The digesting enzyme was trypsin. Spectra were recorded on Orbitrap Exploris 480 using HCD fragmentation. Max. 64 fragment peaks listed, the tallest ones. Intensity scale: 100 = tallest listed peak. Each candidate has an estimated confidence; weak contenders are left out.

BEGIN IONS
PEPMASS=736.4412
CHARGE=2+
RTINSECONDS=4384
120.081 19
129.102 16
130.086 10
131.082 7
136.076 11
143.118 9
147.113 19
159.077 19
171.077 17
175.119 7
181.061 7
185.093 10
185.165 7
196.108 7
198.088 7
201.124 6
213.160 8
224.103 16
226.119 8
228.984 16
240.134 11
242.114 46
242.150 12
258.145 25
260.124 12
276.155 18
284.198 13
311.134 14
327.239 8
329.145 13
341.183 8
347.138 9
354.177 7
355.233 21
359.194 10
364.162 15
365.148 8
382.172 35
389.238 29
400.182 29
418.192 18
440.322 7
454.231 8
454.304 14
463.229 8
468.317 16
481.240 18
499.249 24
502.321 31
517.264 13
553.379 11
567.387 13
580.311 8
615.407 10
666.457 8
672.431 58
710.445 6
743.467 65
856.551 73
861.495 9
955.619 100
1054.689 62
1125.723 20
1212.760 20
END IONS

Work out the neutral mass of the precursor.
Neutral mass: 1470.868 Da; formula: (m/z − 1.00728) × 2.

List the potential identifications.
GTTSAVVLAGLLLEK (very strong)

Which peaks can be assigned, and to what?
y1-H2O	129.10
y1-NH3	130.09
a2	131.08
y1	147.11
b2	159.08
internal VL-CO	185.17
internal VL	213.16
b3-H2O	242.11
internal LAG	242.15
y2-H2O	258.15
b3	260.12
y2	276.16
internal VLA	284.20
b4-H2O	329.15
internal LAGL	355.23
internal TSAV	359.19
y3	389.24
b5-H2O	400.18
b5	418.19
b6-H2O	499.25
y4	502.32
b6	517.26
y5	615.41
y6	672.43
y7	743.47
y8	856.55
y9	955.62
y10	1054.69
y11	1125.72
y12	1212.76

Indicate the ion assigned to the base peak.
For m/z 955.619, the assignment is y9: the last 9 residues (VLAGLLLEK), charge 1+.

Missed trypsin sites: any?
None were missed.